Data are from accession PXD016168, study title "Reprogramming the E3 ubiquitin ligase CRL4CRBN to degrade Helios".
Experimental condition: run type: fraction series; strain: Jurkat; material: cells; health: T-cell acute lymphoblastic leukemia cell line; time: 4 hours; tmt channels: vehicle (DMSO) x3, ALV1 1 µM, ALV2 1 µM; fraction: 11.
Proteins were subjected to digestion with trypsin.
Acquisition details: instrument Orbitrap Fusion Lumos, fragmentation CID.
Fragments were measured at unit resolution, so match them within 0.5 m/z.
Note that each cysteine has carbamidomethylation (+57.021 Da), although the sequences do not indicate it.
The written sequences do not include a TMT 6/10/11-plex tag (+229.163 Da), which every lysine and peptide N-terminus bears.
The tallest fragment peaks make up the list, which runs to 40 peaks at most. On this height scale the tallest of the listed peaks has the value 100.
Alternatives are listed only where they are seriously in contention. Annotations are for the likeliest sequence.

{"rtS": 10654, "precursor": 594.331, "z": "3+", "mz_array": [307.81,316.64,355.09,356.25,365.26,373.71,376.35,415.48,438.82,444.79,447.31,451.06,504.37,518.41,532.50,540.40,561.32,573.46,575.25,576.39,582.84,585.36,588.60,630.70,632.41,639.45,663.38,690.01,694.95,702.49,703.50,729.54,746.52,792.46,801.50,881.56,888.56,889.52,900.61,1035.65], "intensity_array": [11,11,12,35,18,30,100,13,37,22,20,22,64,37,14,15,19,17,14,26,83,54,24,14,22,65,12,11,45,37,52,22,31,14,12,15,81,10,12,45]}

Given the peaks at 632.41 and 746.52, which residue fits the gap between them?
The spacing comes out at 114.11. That corresponds to asparagine (N), residue mass 114.04.

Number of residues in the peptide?
Length: 10 residues.

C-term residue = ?
K, that is, lysine.

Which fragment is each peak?
376.35 -> y1 +K, 504.37 -> y2 +Q, 632.41 -> y3 +Q, 746.52 -> y4 +N, 373.71 -> y4(2+), 447.31 -> y5(2+) +F, 540.40 -> y6(2+) +W, 573.46 -> b3 +VMI, 702.49 -> b4 +E, 888.56 -> b5 +W, 444.79 -> b5(2+), 1035.65 -> b6 +F, 518.41 -> b6(2+), 575.25 -> b7(2+) +N, 639.45 -> b8(2+) +Q, 703.50 -> b9(2+) +Q, 729.54 -> y4-17, 588.60 -> p-18(3+), 889.52 -> b5 iso1

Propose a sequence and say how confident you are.
VMIEWFNQQK, probability 99%

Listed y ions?
y1, y2, y3, y4, y5 and y6.